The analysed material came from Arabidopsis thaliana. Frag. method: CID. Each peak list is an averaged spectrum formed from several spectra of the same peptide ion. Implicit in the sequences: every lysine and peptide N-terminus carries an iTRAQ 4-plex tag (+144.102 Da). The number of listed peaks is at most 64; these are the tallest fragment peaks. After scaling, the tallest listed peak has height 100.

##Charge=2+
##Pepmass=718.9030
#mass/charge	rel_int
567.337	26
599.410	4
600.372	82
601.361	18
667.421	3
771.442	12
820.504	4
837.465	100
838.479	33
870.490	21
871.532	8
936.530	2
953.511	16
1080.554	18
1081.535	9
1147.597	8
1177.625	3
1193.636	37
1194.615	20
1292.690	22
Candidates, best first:
* VLQDGNVFEK: almost certain, 99%
Molecular formula: C59[13C]6H105N15[15N]2O19
Share of listed intensity explained: 53%
Cleavages seen: 4 of 9
Protein match: Coproporphyrinogen-III oxidase 1, chloroplastic (CPX1, Q9LR75)
Taxon: Arabidopsis thaliana
Residues whose order the peaks leave open: Q3-D4, G5-V7, F8-K10
Assignments: 567.337 -> y3, 837.465 -> y6, 838.479 -> y6 iso1, 870.490 -> b7, 1080.554 -> y8, 1193.636 -> y9